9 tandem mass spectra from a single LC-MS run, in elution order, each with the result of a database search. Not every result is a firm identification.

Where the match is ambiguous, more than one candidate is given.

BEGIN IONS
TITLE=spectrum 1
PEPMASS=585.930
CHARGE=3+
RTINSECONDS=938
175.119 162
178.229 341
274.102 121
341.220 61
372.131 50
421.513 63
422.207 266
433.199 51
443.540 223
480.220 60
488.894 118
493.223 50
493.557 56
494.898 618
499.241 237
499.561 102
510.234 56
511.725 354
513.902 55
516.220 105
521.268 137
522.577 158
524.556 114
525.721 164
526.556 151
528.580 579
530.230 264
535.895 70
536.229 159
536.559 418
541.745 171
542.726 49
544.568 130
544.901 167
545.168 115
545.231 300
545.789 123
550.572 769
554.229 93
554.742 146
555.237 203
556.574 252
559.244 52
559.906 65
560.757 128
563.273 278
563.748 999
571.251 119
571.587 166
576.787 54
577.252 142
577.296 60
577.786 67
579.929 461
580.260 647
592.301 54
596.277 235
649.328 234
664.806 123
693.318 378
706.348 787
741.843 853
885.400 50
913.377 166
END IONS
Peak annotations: no ion series assigned
Interpretation: no peptide assigned

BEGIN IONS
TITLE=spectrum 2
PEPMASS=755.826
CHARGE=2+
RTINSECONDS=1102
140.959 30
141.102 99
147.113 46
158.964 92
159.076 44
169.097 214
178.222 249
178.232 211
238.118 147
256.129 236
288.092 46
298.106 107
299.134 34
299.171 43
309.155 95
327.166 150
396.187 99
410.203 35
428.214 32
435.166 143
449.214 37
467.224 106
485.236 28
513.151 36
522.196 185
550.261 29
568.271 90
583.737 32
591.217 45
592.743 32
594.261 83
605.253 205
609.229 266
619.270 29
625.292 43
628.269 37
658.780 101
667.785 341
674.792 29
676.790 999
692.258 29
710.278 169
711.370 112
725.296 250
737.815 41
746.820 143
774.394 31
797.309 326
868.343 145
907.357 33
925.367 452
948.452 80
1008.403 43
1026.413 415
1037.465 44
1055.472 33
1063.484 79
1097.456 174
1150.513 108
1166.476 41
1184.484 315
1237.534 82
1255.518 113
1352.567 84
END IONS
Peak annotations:
147.113,y1 +K
298.106,y2 +C[Trioxidation]
435.166,y3 +H
522.196,y4 +S
609.229,y5 +S
710.278,y6 +T
797.309,y7 +S
868.343,y8 +A
925.367,y9 +G
1026.413,y10 +T
1097.456,y11 +A
1184.484,y12 +S
592.743,y12++
1255.518,y13 +A
628.269,y13++
1352.567,y14 +P
676.790,y14++
159.076,b2 +GT
256.129,b3 +P
327.166,b4 +A
485.236,b6 +SA
591.217,y5-H2O
907.357,y9-H2O
1008.403,y10-H2O
1166.476,y12-H2O
583.737,y12-H2O++
667.785,y14-H2O++
238.118,b3-H2O
309.155,b4-H2O
396.187,b5-H2O
467.224,b6-H2O
568.271,b7-H2O
625.292,b8-H2O
299.171,a4
746.820,precursor-H2O++
141.102,PA-CO internal
169.097,PA internal
428.214,PASAT internal
Interpretation: GTPASATGASTSSHC[Trioxidation]K
Probability correct: 0.90
PTMs: trioxidation on C15 | Source protein: Treacle protein (Tcof1, O08784)

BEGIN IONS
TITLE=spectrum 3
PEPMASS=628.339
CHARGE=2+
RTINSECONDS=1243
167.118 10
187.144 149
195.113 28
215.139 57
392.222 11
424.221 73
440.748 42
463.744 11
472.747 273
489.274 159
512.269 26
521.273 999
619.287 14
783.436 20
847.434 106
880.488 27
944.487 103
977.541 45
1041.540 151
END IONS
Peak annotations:
847.434,y7
424.221,y7++
944.487,y8 +P
472.747,y8++
1041.540,y9 +P
521.273,y9++
215.139,b2 +TI
783.436,y7-CH4SO
392.222,y7-CH4SO++
880.488,y8-CH4SO
440.748,y8-CH4SO++
463.744,y8-H2O++
977.541,y9-CH4SO
489.274,y9-CH4SO++
512.269,y9-H2O++
187.144,a2
167.118,PP-CO internal
195.113,PP internal
Interpretation: TIPPPKEQM[Oxidation]AK
Probability correct: 0.85
PTMs: oxidation on M9

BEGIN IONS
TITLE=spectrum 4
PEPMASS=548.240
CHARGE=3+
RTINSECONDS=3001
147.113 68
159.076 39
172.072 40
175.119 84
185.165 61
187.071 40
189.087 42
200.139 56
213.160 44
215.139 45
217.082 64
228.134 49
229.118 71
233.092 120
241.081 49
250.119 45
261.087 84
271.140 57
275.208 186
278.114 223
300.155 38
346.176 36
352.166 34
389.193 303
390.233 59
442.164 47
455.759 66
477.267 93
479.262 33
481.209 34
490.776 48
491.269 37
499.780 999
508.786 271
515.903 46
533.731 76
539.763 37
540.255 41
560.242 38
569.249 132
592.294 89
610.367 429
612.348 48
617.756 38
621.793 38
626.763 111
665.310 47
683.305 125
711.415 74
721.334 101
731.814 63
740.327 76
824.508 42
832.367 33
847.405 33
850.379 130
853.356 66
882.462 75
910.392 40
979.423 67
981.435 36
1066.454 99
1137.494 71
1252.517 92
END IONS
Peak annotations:
147.113,y1 +K
275.208,y2 +K
390.233,y3 +N[Deamidated]
477.267,y4 +S
592.294,y5 +D
721.334,y6 +E
850.379,y7 +E
979.423,y8 +E
1066.454,y9 +S
533.731,y9++
1137.494,y10 +A
569.249,y10++
1252.517,y11 +D
626.763,y11++
683.305,y12++ +L
740.327,y13++ +N
278.114,b2 +YN
352.166,y6-H2O++
832.367,y7-H2O
481.209,y8-H2O++
617.756,y11-H2O++
731.814,y13-NH3++
261.087,b2-NH3
250.119,a2
300.155,LDA internal
Interpretation: YNLDASEEEDSN[Deamidated]KK
Probability correct: 0.99
PTMs: deamidation on N12 | Source protein: Zinc finger Ran-binding domain-containing protein 2 (Zranb2, Q9R020)

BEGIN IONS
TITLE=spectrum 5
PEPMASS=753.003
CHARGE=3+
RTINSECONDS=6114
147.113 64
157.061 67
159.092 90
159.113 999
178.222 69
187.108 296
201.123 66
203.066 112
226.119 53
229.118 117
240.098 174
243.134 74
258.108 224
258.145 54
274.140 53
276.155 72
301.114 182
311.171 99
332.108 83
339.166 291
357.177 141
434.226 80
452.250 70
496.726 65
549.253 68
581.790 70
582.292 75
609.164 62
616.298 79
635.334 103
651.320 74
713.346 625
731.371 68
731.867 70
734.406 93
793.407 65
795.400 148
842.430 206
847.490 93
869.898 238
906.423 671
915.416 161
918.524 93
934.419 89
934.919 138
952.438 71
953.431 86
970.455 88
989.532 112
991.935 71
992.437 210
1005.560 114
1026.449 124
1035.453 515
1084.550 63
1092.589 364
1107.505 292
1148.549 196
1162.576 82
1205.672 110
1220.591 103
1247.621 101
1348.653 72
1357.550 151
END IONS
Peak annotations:
147.113,y1 +K
276.155,y2 +E
616.298,y5 +PNE
713.346,y6 +P
357.177,y6++
970.455,y8 +QE
1107.505,y9 +H
1220.591,y10 +I
1348.653,y11 +Q
731.371,y12++ +L
795.400,y14++ +GA
869.898,y15++ +C[Methylthio]
934.419,y16++ +E
991.935,y17++ +D
1035.453,y18++ +S
187.108,b2 +SV
274.140,b3 +S
258.145,y2-H2O
952.438,y8-H2O
1026.449,y18-H2O++
159.113,a2
203.066,SD internal
240.098,QE-H2O internal
258.108,QE internal
332.108,SDE internal
731.867,y12++ isotope
934.919,y16++ isotope
992.437,y17++ isotope
Interpretation: SVSDEC[Methylthio]GALQIHQEPPNEEK at M+1
Probability correct: 0.99
PTMs: methylthio (MMTS) blocking on C6 | Source protein: Probable ATP-dependent RNA helicase DDX52 (Ddx52, Q8K301)

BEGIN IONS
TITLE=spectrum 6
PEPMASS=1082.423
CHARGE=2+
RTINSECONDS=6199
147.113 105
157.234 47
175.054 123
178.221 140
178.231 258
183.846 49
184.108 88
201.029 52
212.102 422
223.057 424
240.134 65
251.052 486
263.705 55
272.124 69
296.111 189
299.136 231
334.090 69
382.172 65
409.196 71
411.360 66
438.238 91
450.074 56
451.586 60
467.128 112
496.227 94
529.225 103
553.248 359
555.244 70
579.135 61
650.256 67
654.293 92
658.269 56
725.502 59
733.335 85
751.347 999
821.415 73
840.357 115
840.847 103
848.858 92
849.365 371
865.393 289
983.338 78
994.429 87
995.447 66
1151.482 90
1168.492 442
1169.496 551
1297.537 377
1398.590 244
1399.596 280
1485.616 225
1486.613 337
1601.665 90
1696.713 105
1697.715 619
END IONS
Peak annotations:
147.113,y1 +K
296.111,y2 +C[Methylthio]
409.196,y3 +L
496.227,y4 +S
553.248,y5 +G
654.293,y6 +T
751.347,y7 +P
865.393,y8 +N
994.429,y9 +E
1168.492,y11 +SS
1297.537,y12 +E
1398.590,y13 +T
1485.616,y14 +S
1696.713,y16 +PN
848.858,y16++
251.052,b2 +TC[Methylthio]
467.128,b4 +TD
733.335,y7-H2O
1151.482,y11-NH3
840.357,y16-NH3++
334.090,b3-H2O
223.057,a2
184.108,PN-CO internal
212.102,PN internal
299.136,PNS internal
529.225,PNSTE internal
849.365,y16++ isotope
1169.496,y11 isotope
1399.596,y13 isotope
1486.613,y14 isotope
1697.715,y16 isotope
Interpretation: TC[Methylthio]TDPNSTESSENPTGSLC[Methylthio]K at M+1
Probability correct: 0.99
PTMs: methylthio (MMTS) blocking on C2 and methylthio (MMTS) blocking on C19 | Source protein: Formin-binding protein 4 (Fnbp4, Q6ZQ03)

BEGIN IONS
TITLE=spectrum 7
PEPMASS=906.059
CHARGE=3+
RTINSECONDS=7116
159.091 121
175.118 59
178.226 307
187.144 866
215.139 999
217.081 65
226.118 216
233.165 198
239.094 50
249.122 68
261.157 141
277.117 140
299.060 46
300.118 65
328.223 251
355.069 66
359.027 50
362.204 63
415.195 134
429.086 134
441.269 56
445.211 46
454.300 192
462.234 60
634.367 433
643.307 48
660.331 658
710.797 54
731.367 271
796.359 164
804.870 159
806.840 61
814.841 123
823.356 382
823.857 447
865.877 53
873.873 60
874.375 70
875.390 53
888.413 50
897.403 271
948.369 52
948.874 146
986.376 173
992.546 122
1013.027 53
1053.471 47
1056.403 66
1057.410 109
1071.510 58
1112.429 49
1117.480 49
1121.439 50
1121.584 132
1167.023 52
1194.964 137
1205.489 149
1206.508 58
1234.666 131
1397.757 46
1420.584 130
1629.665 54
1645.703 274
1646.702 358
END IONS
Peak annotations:
261.157,y2 +NK
362.204,y3 +T
660.331,y6 +PSN
731.367,y7 +A
1205.489,y11
1420.584,y13 +SQ
710.797,y13++
1645.703,y15 +PQ
823.356,y15++
873.873,y16++ +T
948.369,y17++ +C[Methylthio]
1056.403,y19++ +SE
215.139,b2 +TL
328.223,b3 +I
643.307,y6-NH3
814.841,y15-NH3++
1112.429,y20-NH3++
187.144,a2
217.081,ES internal
226.118,PQ internal
249.122,FE-CO internal
277.117,FE internal
823.857,y15++ isotope
874.375,y16++ isotope
948.874,y17++ isotope
1646.702,y15 isotope
Interpretation: TLIFESEC[Methylthio]TPQSQC[Methylthio]STHAPSNTNK at M+1
Probability correct: 0.98
PTMs: methylthio (MMTS) blocking on C8 and methylthio (MMTS) blocking on C14 | Source protein: tRNA (guanine(27)-N(2))-dimethyltransferase (Trmt1l, A2RSY6)

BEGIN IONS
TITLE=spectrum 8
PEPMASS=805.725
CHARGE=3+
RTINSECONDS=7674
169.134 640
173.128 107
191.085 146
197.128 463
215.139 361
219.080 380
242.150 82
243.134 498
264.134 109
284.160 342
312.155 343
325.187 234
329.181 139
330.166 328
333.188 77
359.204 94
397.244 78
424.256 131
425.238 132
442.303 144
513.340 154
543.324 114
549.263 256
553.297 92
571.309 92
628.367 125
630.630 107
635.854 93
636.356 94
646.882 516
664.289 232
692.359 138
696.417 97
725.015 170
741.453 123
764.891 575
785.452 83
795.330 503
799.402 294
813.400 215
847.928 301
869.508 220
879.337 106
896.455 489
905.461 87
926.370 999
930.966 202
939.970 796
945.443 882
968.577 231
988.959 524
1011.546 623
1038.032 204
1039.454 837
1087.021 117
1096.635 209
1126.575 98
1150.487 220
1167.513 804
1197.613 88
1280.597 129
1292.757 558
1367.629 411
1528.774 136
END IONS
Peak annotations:
359.204,y3 +PSR
543.324,y5 +LA
785.452,y7 +LE
1011.546,y9 +PE
1126.575,y10 +D
1197.613,y11 +A
1528.774,y14 +PPH
764.891,y14++
945.443,y17++ +PPS[Phospho]
988.959,y18++ +S
1087.021,y20++ +PV
725.015,y20+++
243.134,b2 +LE
799.402,y15-H3PO4++
847.928,y16-H3PO4++
896.455,y17-H3PO4++
939.970,y18-H3PO4++
1038.032,y20-H3PO4++
215.139,a2
284.160,PVS internal
Interpretation: LEPVSPPS[Phospho]PPHADPELELAPSR
Probability correct: 0.99
PTMs: phosphorylation on S8 | Source protein: Nuclear receptor corepressor 2 (Ncor2, Q9WU42)

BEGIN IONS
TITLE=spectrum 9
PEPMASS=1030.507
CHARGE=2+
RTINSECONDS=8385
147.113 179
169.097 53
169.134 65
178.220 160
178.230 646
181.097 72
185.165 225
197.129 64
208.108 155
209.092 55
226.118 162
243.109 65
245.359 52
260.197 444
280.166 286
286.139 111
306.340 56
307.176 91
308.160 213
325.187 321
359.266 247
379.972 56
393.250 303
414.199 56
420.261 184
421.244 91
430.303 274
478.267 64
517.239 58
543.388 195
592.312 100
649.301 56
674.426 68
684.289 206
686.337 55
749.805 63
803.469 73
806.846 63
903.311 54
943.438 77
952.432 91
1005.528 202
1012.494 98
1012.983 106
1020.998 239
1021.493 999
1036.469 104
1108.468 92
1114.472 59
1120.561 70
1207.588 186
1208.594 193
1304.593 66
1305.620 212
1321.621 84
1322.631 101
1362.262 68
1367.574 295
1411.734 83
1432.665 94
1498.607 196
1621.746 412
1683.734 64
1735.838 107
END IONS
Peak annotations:
147.113,y1 +K
260.197,y2 +L
359.266,y3 +V
430.303,y4 +A
543.388,y5 +L
674.426,y6 +M
803.469,y7 +E
1005.528,y9 +SD
1120.561,y10 +D
1207.588,y11 +S
1321.621,y12 +N
1621.746,y15 +GDQ
226.118,b2 +QP
325.187,b3 +V
1304.593,y12-NH3
1432.665,y13-NH3
208.108,b2-H2O
209.092,b2-NH3
307.176,b3-H2O
308.160,b3-NH3
420.261,b4-H2O
421.244,b4-NH3
478.267,b5-NH3
592.312,b6-H2O
1036.469,b10-H2O
1367.574,b13-H2O
1498.607,b14-H2O
1020.998,precursor-H2O++
1021.493,precursor-NH3++
169.134,PV-CO internal
197.129,PV internal
243.109,QN internal
286.139,IGD internal
414.199,IGDQ internal
1208.594,y11 isotope
1322.631,y12 isotope
Interpretation: QPVIGDQNSDSDEMLAVLK at M+1
Probability correct: 0.99
PTMs: none | Source protein: Transcriptional regulator ATRX (Atrx, Q61687)

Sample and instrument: Sample origin: Mus musculus. Conditions of this sample: strain: TSGFP trophoblast stem cell line; material: trophoblast stem cells; genotype: Tbl1x-3xFlag overexpression; treatment: PD0325901; dose: 3 µM; extract: anti-FLAG co-immunoprecipitation of nuclear extract, on-bead digest; method: Orbitrap Fusion Lumos. Digestion enzyme: trypsin. The spectra were recorded with HCD fragmentation.